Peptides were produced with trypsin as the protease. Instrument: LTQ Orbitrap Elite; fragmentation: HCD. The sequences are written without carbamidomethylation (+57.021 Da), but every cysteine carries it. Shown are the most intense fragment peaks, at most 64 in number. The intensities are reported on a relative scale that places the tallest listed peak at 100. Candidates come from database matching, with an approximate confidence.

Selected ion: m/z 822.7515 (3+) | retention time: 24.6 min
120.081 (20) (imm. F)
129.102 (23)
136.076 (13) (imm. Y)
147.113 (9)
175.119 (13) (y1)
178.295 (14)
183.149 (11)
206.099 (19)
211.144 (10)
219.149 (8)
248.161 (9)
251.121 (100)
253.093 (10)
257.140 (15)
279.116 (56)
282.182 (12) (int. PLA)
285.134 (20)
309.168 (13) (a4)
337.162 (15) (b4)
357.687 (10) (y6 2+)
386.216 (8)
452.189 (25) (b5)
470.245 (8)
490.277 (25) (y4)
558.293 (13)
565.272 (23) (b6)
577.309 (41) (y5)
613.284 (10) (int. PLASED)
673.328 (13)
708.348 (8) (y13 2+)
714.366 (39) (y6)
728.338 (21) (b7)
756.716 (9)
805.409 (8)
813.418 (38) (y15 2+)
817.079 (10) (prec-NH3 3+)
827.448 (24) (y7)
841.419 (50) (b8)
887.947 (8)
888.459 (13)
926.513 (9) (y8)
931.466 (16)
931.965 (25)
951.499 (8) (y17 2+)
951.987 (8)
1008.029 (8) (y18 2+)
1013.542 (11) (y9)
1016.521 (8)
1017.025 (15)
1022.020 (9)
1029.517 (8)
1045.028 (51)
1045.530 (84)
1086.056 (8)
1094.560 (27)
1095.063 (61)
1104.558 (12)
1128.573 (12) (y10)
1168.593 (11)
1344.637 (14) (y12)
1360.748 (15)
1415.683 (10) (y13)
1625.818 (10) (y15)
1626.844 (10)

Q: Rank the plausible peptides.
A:
* GAAHDIYLPLASEDSVLHSPAFR (prob. 0.99)